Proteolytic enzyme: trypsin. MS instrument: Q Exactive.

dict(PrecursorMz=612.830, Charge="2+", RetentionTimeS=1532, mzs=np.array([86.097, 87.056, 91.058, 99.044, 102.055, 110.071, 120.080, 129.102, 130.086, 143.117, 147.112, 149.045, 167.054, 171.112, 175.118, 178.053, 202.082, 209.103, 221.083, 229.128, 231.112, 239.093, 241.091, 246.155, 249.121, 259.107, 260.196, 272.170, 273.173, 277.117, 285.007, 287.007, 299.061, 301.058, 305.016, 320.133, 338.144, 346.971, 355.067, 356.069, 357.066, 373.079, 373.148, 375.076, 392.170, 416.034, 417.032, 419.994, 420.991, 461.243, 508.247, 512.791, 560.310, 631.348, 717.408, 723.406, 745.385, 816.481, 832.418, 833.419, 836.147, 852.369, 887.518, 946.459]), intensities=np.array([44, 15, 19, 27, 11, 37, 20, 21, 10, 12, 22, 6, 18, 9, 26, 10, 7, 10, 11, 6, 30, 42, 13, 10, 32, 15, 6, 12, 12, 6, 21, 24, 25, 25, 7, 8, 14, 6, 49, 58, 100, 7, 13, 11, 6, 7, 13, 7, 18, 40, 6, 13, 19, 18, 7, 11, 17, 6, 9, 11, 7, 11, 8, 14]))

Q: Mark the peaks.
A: 86.097 (L/I immonium), 110.071 (H immonium), 147.112 (y1), 129.102 (y1-18), 338.144 (b3), 512.791 (y10^2), 102.055 (a1), 130.086 (y1-17), 887.518 (y9), 320.133 (b3-18), 717.408 (y7), 816.481 (y8), 260.196 (y2), 508.247 (b5)

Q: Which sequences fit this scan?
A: EAHAVSGAELIK (prob. 99%)

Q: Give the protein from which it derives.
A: Pentapeptide repeat-containing protein (NITMOv2_1338, A0A0K2G9W8), residues 54 to 65.

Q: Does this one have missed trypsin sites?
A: Zero.

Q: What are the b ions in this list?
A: b3 and b5.

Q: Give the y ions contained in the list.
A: y1, y2, y7, y8, y9 and y10.